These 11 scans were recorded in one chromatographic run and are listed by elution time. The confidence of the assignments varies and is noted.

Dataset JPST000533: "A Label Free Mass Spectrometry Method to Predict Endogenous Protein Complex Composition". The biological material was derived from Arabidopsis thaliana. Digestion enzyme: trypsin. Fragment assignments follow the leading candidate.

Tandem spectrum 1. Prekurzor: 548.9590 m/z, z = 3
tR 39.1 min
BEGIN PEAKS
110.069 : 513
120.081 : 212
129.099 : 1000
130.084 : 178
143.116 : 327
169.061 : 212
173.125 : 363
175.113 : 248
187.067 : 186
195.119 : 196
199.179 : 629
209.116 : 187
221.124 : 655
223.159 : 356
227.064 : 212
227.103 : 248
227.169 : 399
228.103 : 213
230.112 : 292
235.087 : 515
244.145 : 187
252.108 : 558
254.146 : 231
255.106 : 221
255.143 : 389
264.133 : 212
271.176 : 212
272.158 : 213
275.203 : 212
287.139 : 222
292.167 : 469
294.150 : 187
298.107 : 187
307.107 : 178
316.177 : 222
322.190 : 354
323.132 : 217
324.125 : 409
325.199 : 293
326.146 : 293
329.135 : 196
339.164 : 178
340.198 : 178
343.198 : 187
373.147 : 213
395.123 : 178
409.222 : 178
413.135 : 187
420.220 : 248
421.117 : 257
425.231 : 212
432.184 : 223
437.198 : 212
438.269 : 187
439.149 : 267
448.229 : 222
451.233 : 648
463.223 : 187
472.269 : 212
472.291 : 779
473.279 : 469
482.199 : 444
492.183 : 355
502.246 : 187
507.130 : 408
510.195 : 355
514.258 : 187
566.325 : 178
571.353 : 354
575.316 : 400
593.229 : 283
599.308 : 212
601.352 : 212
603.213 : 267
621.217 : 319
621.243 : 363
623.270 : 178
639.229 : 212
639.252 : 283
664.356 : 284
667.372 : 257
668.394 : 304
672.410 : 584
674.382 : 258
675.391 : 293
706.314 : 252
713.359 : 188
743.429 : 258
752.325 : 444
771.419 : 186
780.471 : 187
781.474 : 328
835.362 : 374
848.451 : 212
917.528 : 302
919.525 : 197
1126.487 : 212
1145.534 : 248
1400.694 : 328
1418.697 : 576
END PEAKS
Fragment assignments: 110.069 H immonium; 130.084 y1-17; 199.179 a2; 275.203 y2; 438.269 y3; 566.325 y4; 667.372 y5; 780.471 y6; 917.528 y7; 1400.694 y12-18; 1418.697 y12
Putative IDs:
  LLEGEDAHLTQYKK - 0.90
Error: +2.0 ppm

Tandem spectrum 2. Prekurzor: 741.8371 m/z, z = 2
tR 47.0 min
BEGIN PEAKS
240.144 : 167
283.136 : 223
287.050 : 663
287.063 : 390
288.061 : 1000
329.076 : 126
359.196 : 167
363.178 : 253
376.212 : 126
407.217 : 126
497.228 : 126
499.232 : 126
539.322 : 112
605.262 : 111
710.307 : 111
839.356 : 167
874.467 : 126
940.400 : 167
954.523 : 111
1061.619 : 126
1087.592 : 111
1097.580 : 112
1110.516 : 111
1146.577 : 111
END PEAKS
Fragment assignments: 710.307 y6; 839.356 y7; 940.400 y8; 1110.516 y10
Putative IDs:
  SAVDGLTEMSESEK - 0.90
Error: +2.8 ppm

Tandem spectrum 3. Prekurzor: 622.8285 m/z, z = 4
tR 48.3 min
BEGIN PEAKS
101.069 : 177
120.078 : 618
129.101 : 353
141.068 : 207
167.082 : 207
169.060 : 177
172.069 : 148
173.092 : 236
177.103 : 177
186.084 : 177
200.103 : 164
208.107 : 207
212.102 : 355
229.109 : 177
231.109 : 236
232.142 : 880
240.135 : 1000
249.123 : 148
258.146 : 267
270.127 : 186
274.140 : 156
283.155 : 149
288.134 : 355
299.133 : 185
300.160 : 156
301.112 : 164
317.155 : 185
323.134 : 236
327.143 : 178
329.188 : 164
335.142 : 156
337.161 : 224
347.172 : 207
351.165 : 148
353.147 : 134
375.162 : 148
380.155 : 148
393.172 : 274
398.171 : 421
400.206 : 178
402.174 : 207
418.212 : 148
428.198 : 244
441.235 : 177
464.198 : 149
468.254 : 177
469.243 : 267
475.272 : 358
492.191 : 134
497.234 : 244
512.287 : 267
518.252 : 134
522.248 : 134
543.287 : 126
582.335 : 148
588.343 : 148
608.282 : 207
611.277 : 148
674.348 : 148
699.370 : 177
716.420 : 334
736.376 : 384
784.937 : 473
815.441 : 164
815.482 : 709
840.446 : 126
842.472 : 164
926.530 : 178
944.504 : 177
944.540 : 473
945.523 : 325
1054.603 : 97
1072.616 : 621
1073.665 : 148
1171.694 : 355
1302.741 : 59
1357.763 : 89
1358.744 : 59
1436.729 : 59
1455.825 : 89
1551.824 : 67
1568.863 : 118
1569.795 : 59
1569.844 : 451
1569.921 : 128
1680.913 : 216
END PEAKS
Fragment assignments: 120.078 F immonium; 141.068 b2-18; 232.142 y2; 240.135 b3-18; 258.146 b3; 329.188 b4; 347.172 y3; 398.171 PNGE internal; 475.272 y4; 588.343 y5; 699.370 y6-17; 716.420 y6; 784.937 y14^2+; 815.482 y7; 840.446 y15-17^2+; 926.530 y8-18; 944.504 y8; 1054.603 y9-18; 1072.616 y9; 1171.694 y10; 1357.763 y12; 1551.824 y14-17; 1568.863 y14
Putative IDs:
  GTVASGFTAQPNGEVKEVQLKDGR - 0.99
Error: +5.3 ppm

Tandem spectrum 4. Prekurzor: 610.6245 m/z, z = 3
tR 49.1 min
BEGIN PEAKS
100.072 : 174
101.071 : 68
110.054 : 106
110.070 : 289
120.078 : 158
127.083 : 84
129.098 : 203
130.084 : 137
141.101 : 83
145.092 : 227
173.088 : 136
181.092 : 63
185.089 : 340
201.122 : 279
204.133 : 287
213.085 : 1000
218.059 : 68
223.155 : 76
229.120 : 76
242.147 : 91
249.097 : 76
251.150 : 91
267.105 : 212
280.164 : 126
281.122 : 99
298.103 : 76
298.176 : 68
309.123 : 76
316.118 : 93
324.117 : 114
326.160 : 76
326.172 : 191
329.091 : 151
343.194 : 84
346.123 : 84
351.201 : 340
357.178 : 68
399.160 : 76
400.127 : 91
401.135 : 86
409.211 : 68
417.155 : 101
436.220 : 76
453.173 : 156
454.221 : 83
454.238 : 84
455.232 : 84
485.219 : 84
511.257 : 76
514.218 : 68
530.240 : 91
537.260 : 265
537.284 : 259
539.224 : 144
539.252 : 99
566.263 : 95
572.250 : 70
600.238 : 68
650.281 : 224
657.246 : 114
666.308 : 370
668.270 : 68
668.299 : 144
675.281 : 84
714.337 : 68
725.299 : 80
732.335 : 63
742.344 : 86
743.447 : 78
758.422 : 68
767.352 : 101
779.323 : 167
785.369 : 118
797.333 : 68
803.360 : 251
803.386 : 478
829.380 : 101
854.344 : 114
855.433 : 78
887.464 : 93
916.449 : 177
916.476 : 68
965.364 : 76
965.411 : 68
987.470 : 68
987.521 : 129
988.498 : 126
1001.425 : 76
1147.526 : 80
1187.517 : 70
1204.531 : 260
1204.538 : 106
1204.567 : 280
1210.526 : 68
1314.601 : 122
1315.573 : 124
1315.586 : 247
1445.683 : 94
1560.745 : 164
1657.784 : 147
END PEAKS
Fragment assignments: 101.071 Q immonium; 110.070 H immonium; 120.078 F immonium; 204.133 y2; 242.147 a3; 326.172 PDI internal; 351.201 y3; 357.178 DIQ internal; 417.155 QGC(cam)A internal; 453.173 HEGE internal; 537.260 y5; 666.308 y6; 714.337 y13-18^2+; 785.369 y7-18; 803.360 y7; 829.380 y15^2+; 916.449 y8; 987.470 y9; 1147.526 y10; 1187.517 y11-17; 1204.538 y11; 1314.601 y12-18; 1315.573 y12-17; 1445.683 y13; 1657.784 y15
Putative IDs:
  ATPDIQGC(cam)ALHEGEFGK - 0.99
Error: +5.6 ppm

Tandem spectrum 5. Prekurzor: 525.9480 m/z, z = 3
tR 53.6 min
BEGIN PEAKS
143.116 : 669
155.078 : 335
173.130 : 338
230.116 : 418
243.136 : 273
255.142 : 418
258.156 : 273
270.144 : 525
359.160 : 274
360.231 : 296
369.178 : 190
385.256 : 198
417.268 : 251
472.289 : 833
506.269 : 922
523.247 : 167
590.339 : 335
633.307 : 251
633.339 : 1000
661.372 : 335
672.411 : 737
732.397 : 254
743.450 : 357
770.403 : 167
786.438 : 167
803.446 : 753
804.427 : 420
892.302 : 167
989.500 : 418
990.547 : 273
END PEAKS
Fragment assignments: 143.116 a2; 360.231 y3; 633.339 y6; 732.397 y7; 803.446 y8; 989.500 y9
Putative IDs:
  AVSSLEWAVSEGKGR - 0.90
Error: +10.7 ppm

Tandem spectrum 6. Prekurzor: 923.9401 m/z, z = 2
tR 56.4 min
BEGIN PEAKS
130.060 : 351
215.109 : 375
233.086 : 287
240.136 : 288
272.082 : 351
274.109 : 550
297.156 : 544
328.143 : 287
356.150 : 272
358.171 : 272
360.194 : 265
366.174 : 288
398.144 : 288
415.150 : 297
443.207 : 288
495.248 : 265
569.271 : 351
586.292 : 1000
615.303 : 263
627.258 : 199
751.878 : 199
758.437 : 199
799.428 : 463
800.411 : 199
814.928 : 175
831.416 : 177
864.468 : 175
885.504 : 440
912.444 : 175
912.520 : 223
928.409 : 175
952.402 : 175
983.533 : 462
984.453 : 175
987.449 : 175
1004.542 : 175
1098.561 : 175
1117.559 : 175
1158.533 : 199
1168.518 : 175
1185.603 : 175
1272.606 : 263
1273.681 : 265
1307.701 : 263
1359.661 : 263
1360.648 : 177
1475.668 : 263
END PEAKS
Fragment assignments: 569.271 y5-17; 586.292 y5; 983.533 y9; 1098.561 y10; 1185.603 y11; 1272.606 y12; 1359.661 y13
Putative IDs:
  WSVDSSSDAIVNPANER - 0.90
Error: +8.8 ppm

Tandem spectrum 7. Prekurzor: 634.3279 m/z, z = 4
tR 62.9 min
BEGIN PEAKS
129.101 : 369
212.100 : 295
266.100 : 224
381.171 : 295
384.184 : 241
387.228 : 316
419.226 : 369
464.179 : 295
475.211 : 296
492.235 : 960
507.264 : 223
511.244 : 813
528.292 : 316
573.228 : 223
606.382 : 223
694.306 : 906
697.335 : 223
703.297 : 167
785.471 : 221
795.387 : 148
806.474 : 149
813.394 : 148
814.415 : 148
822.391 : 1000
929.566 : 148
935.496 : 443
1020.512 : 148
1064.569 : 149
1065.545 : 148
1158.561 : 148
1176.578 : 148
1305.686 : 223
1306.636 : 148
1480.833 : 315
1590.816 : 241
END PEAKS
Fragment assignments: 475.211 y4-17; 492.235 y4; 511.244 b5-17; 694.306 y6; 795.387 b8-18; 813.394 b8; 822.391 y7; 935.496 y8; 1305.686 y11
Putative IDs:
  KVDANPSTLESSLQELKSDETSR - 0.90
Error: +12.5 ppm

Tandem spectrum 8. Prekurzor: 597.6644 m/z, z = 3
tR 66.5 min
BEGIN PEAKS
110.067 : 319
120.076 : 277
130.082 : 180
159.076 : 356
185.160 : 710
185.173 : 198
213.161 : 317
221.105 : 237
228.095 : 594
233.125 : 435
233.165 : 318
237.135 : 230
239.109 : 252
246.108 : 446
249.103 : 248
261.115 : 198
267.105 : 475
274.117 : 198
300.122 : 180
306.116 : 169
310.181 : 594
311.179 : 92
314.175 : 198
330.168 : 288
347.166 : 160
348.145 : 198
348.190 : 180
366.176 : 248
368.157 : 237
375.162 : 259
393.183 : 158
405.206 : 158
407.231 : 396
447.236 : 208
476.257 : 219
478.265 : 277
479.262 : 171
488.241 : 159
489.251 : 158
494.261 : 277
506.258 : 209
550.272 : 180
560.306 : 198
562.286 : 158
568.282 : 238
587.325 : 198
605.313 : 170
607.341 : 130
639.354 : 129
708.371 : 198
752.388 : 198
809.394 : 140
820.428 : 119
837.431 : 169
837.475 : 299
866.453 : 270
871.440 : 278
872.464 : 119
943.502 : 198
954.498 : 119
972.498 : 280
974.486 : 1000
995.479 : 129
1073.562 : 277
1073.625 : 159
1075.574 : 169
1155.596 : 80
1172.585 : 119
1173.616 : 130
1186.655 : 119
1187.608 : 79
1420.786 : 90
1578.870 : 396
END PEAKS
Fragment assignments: 213.161 b2; 246.108 TGS internal; 310.181 y2; 348.190 SFL internal; 366.176 VHE internal; 368.157 HET internal; 407.231 y3; 476.257 y4-18; 479.262 LVHE internal; 494.261 y4; 587.325 b6-18; 607.341 y5; 837.431 y7; 974.486 y8; 1073.562 y9; 1186.655 y10
Putative IDs:
  LVTGSFLVHETLSPYK - 0.99
Error: +5.5 ppm

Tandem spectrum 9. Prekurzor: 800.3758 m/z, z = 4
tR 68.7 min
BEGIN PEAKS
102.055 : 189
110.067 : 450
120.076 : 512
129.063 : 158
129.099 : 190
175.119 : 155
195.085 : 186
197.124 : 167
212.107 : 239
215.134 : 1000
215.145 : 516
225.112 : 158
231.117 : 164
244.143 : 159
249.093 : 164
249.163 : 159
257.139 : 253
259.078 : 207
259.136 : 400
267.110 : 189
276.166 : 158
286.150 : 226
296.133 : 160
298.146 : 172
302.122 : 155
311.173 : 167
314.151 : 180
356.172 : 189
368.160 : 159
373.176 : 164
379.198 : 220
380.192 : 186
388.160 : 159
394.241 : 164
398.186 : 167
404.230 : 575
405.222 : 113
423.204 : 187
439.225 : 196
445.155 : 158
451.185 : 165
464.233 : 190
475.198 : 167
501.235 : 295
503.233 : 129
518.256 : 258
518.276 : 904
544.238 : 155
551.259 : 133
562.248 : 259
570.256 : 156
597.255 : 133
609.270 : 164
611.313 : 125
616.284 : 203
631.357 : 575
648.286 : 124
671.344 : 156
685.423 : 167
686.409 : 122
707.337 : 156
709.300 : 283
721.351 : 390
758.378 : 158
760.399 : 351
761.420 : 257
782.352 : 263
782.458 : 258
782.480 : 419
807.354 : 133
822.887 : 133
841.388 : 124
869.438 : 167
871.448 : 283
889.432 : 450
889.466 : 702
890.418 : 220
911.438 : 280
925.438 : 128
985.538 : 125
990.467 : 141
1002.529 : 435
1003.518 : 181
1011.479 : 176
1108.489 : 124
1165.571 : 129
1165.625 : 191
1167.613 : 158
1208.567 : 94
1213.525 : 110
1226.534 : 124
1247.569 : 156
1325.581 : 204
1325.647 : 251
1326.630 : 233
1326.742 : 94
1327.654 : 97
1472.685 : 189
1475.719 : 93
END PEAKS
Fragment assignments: 102.055 a1; 175.119 y1; 259.136 y2-17; 276.166 y2; 356.172 FAH internal; 368.160 THE internal; 404.230 y4; 501.235 y5-17; 518.276 y5; 544.238 b5-18; 562.248 b5; 631.357 y6; 760.399 y7; 889.432 y8; 1002.529 y9; 1165.571 y10; 1472.685 y12
Putative IDs:
  EIATM(ox)FAHFTHETGHFC(cam)YIEEINGATR - 0.90
Error: +12.7 ppm

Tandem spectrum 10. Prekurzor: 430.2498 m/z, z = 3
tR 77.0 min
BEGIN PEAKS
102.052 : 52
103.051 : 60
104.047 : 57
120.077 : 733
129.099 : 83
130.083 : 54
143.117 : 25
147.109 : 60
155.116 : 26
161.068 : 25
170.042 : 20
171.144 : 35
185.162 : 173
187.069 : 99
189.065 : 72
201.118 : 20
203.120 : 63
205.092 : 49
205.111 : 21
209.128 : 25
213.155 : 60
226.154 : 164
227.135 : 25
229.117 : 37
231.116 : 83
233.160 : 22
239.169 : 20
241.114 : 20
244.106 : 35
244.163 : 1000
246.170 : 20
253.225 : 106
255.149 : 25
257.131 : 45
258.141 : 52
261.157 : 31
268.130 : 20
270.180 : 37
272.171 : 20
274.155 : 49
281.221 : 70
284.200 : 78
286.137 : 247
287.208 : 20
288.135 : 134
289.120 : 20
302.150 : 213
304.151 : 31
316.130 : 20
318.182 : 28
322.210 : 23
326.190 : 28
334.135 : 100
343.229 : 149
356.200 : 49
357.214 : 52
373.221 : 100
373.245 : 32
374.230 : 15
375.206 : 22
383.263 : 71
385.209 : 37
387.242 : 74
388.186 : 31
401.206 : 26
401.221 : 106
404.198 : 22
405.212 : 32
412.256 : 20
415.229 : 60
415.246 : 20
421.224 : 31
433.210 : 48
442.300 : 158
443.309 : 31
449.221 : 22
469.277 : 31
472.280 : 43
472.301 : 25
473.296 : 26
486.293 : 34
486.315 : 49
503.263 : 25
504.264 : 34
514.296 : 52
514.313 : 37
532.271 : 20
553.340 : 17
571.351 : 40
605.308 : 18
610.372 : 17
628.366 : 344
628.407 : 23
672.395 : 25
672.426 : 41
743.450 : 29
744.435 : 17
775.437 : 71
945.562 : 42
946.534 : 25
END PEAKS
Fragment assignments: 185.162 a2; 226.154 y2-18; 227.135 y2-17; 244.163 y2; 268.130 GEV-18 internal; 286.137 GEV internal; 288.135 VMG internal; 302.150 MGL internal; 318.182 GLF internal; 326.190 b3-18; 343.229 y3; 385.209 GEVV internal; 401.221 b4; 433.210 FGEV internal; 442.300 y4; 449.221 MGLF internal; 514.313 b5; 553.340 y5-18; 571.351 y5; 628.366 y6; 775.437 y7
Putative IDs:
  IVMGLFGEVVPK - 0.99
Error: +1.2 ppm

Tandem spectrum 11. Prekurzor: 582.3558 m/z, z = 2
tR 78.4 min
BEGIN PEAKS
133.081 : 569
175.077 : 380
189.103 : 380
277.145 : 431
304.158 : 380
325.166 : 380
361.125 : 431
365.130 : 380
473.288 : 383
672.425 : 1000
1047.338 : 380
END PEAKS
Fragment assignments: -
Putative IDs: unassigned